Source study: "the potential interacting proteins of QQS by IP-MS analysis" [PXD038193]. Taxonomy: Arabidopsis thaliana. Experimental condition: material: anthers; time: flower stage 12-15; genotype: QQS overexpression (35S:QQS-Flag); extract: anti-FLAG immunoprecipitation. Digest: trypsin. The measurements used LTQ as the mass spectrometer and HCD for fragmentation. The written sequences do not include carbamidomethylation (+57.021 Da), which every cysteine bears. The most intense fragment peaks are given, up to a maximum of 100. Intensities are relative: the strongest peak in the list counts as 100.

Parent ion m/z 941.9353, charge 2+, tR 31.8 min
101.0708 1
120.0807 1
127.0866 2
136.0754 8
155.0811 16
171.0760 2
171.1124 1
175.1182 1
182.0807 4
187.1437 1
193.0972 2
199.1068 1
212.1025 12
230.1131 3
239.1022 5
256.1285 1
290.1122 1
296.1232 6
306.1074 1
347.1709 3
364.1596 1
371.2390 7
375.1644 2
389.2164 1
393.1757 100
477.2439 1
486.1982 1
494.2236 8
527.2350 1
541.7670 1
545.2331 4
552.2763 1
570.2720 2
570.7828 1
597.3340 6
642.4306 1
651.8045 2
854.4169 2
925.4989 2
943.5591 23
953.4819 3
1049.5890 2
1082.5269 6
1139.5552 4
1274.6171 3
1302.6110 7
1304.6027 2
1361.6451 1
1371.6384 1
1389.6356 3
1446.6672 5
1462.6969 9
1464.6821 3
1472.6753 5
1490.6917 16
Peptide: TLRPEPCVEGYSTPGGY (99%)
PTMs: only the fixed ones; Theoretical neutral mass: 1881.8567 Da; Neutral mass: 1881.856 Da; Specificity: one end was not made by the enzyme
Annotation: int PG-CO 127.0866; Imm-Y 136.0754; int PG 155.0811; int TP-CO 171.1124; y1 182.0807; a2 187.1437; int TP 199.1068; int PGG 212.1025; y2 239.1022; int TPG 256.1285; y3 296.1232; b3 371.2390; y4-H2O 375.1644; y4 393.1757; b8++ 477.2439; int EPCV 486.1982; y5 494.2236; b9++ 541.7670; b10++ 570.2720; b5 597.3340; b11++ 651.8045; b7 854.4169; b8 953.4819; b9 1082.5269; b10 1139.5552; a11 1274.6171; b11 1302.6110; a12 1361.6451; b12-H2O 1371.6384; b12 1389.6356; a13 1462.6969; b13-H2O 1472.6753; b13 1490.6917